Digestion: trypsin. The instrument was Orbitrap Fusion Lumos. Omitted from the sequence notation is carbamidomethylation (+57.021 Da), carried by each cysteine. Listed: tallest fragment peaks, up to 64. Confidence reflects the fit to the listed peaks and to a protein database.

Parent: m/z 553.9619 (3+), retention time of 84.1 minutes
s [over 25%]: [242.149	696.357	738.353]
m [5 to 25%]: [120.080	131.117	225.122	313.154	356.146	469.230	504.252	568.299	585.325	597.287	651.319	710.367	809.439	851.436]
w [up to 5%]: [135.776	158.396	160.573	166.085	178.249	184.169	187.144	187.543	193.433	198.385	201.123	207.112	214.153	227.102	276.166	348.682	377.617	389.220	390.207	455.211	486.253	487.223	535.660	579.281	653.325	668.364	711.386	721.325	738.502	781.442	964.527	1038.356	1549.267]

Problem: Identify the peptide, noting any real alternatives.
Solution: VPEELQIISFNNTR
P(correct): 99%

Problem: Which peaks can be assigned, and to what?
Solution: 120.080 (imm. F) | 201.123 (int. IS) | 214.153 (int. LQ-CO) | 227.102 (int. PE) | 242.149 (int. LQ) | 276.166 (y(2)) | 356.146 (int. PEE) | 390.207 (y(3)) | 455.211 (b(4)) | 469.230 (int. PEEL) | 487.223 (y(4)-NH3) | 504.252 (y(4)) | 568.299 (b(5)) | 597.287 (int. PEELQ) | 651.319 (y(5)) | 668.364 (a(6)) | 696.357 (b(6)) | 710.367 (int. PEELQI) | 721.325 (y(6)-NH3) | 738.353 (y(6)) | 781.442 (a(7)) | 809.439 (b(7)) | 851.436 (y(7)) | 964.527 (y(8))